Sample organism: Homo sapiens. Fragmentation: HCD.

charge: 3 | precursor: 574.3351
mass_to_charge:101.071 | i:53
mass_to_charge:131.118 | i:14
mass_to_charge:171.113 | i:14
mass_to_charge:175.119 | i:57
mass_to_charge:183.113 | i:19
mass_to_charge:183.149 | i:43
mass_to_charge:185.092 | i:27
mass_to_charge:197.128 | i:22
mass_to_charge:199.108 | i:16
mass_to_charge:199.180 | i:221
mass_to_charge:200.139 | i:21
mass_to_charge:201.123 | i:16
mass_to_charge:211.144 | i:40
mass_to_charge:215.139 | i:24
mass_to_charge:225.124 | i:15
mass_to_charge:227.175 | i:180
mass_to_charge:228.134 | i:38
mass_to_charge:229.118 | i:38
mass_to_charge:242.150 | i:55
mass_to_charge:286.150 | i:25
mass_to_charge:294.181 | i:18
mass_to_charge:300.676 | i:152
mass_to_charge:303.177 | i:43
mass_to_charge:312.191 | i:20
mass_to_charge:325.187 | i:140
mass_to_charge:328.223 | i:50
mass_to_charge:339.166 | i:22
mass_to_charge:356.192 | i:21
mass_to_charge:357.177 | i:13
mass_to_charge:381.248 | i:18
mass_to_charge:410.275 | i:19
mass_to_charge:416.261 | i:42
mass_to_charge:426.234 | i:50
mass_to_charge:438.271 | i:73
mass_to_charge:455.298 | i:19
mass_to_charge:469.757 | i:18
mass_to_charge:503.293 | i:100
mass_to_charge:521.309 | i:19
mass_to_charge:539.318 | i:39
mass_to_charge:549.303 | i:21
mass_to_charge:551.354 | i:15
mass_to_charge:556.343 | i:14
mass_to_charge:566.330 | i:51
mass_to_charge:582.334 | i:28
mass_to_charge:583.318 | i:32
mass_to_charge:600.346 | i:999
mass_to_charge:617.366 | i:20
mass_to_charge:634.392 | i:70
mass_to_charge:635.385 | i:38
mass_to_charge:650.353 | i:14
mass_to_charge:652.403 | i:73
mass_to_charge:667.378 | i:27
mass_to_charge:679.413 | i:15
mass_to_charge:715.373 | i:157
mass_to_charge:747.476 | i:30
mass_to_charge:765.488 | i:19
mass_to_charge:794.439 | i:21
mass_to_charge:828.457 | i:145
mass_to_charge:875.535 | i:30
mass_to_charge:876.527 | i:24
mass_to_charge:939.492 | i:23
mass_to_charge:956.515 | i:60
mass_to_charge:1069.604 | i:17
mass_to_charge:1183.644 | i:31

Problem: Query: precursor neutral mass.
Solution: First m/z − 1.00728, then × 3: 1719.983 Da.

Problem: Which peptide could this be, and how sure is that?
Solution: LLTPLNLQIDPSIQR (99%)

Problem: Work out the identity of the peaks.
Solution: 101.071 imm(Q); 171.113 internal-TP-CO; 175.119 y1; 183.113 internal-SI-H2O; 183.149 internal-PL-CO; 185.092 internal-PS; 197.128 internal-LT-H2O; 199.108 internal-TP; 199.180 a2; 200.139 internal-LN-CO; 201.123 internal-SI; 211.144 internal-PL; 215.139 internal-LT; 227.175 b2; 228.134 internal-LN; 229.118 internal-ID; 242.150 internal-LQ; 286.150 y2-NH3; 294.181 internal-LTP-H2O; 300.676 y5++; 303.177 y2; 312.191 internal-LTP; 325.187 internal-PLN; 328.223 b3; 356.192 internal-NLQ; 357.177 internal-QID; 416.261 y3; 426.234 internal-TPLN; 438.271 internal-PLNL; 469.757 y8-H2O++; 503.293 y4; 566.330 internal-PLNLQ; 582.334 y5-H2O; 583.318 y5-NH3; 600.346 y5; 634.392 b6-H2O; 652.403 b6; 679.413 internal-PLNLQI; 715.373 y6; 747.476 b7-H2O; 765.488 b7; 828.457 y7; 875.535 b8-H2O; 939.492 y8-NH3; 956.515 y8; 1069.604 y9; 1183.644 y10

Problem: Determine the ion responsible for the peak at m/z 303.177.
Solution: It is y2 at m/z 303.177: the last 2 residues (QR), charge 1+.